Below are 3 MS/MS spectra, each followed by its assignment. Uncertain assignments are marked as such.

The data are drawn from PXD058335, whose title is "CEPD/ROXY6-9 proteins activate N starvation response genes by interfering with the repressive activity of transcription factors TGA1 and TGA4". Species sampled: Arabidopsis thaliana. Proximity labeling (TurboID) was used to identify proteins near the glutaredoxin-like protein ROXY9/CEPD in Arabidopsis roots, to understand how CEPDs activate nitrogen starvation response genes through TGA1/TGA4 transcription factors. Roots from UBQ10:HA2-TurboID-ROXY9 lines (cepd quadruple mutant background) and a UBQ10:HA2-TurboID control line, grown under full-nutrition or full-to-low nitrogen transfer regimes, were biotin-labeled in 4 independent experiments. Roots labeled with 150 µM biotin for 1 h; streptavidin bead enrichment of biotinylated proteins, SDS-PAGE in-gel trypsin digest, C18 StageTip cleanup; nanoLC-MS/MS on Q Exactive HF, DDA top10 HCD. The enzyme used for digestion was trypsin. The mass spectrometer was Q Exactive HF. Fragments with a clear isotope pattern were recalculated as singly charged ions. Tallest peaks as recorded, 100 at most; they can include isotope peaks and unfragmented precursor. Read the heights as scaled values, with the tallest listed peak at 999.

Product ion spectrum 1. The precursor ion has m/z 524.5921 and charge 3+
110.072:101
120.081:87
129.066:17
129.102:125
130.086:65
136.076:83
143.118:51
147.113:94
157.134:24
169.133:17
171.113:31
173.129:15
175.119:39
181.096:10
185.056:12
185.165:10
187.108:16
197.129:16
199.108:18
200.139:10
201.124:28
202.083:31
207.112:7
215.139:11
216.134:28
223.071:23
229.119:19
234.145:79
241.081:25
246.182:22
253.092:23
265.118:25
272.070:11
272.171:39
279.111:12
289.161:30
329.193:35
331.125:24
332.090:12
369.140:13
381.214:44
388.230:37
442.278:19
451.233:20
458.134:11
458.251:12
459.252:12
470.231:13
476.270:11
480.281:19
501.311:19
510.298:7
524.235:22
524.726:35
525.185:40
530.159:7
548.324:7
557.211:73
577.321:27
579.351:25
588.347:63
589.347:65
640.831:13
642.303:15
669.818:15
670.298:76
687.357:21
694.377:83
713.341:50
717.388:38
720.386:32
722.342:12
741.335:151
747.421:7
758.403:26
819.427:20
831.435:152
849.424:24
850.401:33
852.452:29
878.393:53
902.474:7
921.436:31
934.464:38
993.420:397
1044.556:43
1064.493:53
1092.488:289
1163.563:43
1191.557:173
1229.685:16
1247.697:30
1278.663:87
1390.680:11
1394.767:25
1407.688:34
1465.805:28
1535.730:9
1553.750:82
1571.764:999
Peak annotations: {"1571.764": "prec", "993.420": "b8", "1092.488": "b9", "1191.557": "b10", "831.435": "y7", "741.335": "b6", "129.102": "y1-H2O", "110.072": "immonium H", "147.113": "y1", "120.081": "immonium F", "694.377": "y6", "234.145": "y2", "670.298": "b5", "557.211": "b4", "130.086": "y1-NH3", "1064.493": "a9", "878.393": "b7", "713.341": "a6", "381.214": "y3", "1163.563": "a10", "850.401": "a7", "216.134": "y2-H2O", "579.351": "y5", "253.092": "int. HD", "451.233": "int. HDVV", "480.281": "y4", "642.303": "a5", "669.818": "b11^2", "279.111": "b4^2", "902.474": "y8"}
Candidate: C[Pyro-carbamidomethyl]REQLAHDVVFSK (medium)

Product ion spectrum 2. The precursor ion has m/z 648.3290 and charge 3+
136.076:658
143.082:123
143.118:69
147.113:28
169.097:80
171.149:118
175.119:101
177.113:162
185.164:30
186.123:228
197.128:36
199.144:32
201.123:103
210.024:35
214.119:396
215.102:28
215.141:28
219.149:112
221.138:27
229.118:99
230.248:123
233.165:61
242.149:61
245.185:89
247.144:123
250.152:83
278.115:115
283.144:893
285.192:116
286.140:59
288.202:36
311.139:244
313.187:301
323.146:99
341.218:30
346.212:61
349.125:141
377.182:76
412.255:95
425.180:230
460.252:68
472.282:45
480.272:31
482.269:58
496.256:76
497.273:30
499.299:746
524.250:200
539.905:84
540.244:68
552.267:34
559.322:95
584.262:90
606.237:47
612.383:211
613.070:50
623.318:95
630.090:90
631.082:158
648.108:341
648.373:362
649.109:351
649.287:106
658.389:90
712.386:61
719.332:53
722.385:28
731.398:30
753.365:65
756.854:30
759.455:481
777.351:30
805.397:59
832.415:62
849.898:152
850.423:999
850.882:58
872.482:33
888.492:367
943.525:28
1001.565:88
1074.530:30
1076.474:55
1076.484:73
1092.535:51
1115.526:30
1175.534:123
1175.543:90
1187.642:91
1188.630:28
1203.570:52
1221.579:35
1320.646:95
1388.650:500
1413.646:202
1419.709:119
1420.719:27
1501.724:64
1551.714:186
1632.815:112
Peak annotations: {"850.423": "y8", "283.144": "a2", "136.076": "immonium Y", "313.187": "int. NVV", "311.139": "b2", "425.180": "b3", "524.250": "b4", "1419.709": "y13", "1632.815": "y15", "412.255": "int. NVVV", "623.318": "b5", "1320.646": "y12", "245.185": "y2", "377.182": "int. YNV", "496.256": "a4", "753.365": "y7", "832.415": "y8-H2O", "1203.570": "y11-H2O", "1092.535": "y10", "1221.579": "y11", "1074.530": "y10-H2O", "722.385": "b6", "1420.719": "y13 13C"}
Candidate: FYNVVVEELPSNVADLL plus a sodium ion in place of a proton (+21.982 Da), site not determined (fairly high)

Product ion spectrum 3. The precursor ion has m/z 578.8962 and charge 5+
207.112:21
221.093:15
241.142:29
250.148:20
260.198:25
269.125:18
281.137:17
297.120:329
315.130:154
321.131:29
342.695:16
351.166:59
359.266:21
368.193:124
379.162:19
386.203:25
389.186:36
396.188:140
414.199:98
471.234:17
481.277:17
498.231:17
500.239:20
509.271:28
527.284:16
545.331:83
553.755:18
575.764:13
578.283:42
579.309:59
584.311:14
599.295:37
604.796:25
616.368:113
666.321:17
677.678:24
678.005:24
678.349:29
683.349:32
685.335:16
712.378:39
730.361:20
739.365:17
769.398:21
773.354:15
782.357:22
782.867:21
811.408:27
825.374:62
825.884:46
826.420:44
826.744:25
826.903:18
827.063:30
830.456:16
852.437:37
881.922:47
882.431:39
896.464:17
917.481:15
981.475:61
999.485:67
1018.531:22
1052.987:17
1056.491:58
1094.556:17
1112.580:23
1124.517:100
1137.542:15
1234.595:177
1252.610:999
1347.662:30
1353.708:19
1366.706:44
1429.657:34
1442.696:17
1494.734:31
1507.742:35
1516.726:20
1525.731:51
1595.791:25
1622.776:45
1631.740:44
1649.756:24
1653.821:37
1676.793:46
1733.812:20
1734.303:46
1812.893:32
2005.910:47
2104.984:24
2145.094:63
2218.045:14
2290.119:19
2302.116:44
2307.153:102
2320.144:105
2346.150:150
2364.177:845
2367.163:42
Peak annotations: {"2364.177": "y22", "297.120": "b3-H2O", "315.130": "b3", "2346.150": "b22", "396.188": "b4-H2O", "616.368": "y6", "2307.153": "y21", "414.199": "b4", "545.331": "y5", "1676.793": "b15", "826.420": "y23^3", "1494.734": "y14", "509.271": "b5-H2O", "1595.791": "y15", "260.198": "y2", "386.203": "a4", "677.678": "y19^3", "782.357": "b14^2", "1018.531": "y10", "359.266": "y3", "500.239": "int. PVTSD", "2290.119": "y21-NH3", "826.903": "y16^2", "739.365": "y14-NH3^2", "471.234": "int. GYLH", "527.284": "b5", "830.456": "y8", "221.093": "int. GY", "917.481": "y9", "773.354": "b14-H2O^2", "584.311": "b6"}
Candidate: EGQVIGYLHQLGTELPVTSDVAGEVLK with a calcium ion in place of two protons (+37.947 Da); the site is not settled (fairly high)